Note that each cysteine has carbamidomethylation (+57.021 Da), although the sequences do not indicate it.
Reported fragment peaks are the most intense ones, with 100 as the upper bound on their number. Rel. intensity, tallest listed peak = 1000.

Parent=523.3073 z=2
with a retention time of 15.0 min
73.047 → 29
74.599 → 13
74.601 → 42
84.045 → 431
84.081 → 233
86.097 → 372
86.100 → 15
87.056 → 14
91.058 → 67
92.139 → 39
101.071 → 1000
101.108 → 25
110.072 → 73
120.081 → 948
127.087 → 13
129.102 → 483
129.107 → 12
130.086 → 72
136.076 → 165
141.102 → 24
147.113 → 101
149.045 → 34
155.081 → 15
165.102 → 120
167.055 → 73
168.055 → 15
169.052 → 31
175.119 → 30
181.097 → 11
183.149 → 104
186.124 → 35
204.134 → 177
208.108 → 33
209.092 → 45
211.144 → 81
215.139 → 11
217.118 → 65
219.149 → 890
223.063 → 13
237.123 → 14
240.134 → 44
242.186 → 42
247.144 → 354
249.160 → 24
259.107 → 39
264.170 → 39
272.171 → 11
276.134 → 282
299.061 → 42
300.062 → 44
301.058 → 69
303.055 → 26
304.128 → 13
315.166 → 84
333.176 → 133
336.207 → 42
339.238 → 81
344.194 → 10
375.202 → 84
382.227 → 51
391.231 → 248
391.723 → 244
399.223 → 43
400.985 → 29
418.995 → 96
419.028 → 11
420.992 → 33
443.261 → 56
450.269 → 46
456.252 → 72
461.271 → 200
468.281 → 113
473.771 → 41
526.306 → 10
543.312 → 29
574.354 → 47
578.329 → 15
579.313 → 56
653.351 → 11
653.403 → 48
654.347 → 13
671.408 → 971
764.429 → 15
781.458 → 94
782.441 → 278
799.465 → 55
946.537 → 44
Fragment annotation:
y1: 147.113
y2: 204.134
y3: 333.176
y4: 461.271
y5: 574.354
y6: 671.408
y6++: 336.207
y7: 799.465
y8: 946.537
y8++: 473.771
b2: 247.144
b3: 375.202
y1-H2O: 129.102
y1-NH3: 130.086
y2-H2O: 186.124
y3-H2O: 315.166
y4-H2O: 443.261
y6-H2O: 653.403
y7-H2O: 781.458
y7-NH3: 782.441
y7-H2O++: 391.231
y7-NH3++: 391.723
a2: 219.149
int. PI-CO: 183.149
int. PI: 211.144
int. IK: 242.186
int. FQ: 276.134
int. PIK: 339.238
int. PIKE: 468.281
imm(E-H2O): 84.045
imm(K-NH3): 84.081
imm(L/I): 86.097
imm(Q): 101.071
imm(K): 101.108
imm(F): 120.081
Best match: VFQPIKEGK
Confidence in the match: very high
Other contenders: nothing close
Share of listed intensity explained: 82%; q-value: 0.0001; Protein: Phosphoribosylaminoimidazole-succinocarboxamide synthase (purC, C7GDM8); Observed mass: 1044.600 Da; Residues the ladder does not order: none

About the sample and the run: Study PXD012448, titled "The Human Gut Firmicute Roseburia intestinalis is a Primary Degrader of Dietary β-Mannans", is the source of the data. Organism of origin: Roseburia intestinalis L1-82. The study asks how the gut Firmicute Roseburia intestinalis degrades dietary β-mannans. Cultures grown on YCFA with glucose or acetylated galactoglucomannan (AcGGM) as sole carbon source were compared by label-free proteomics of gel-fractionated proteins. Sample details: strain: L1-82; genome: PRJNA30005; medium: YCFA with 0.5% glucose; time: mid-exponential phase. The proteins underwent trypsin digestion. The instrument in this experiment was Q Exactive; ions were fragmented by HCD.